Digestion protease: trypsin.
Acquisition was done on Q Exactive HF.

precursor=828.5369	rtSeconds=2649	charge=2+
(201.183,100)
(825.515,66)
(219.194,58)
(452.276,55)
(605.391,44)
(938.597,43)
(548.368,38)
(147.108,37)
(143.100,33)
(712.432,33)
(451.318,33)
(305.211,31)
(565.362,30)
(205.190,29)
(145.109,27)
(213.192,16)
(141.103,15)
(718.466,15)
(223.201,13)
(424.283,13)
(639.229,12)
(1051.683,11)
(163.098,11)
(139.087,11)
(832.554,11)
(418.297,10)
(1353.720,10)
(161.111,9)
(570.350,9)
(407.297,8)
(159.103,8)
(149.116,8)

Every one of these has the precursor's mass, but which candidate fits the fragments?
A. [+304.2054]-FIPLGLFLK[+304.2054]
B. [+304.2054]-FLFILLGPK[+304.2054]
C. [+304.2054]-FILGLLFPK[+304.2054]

Chosen: B ([+304.2054]-FLFILLGPK[+304.2054]). The b and y ions that match come to 3 for A, 10 for B and 4 for C.

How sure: 0.99
Explained peaks:
305.211 → whole tag
424.283 → a1
451.318 → y1
452.276 → b1
548.368 → y2
565.362 → b2
605.391 → y3
712.432 → b3
718.466 → y4
825.515 → b4
938.597 → b5
1051.683 → b6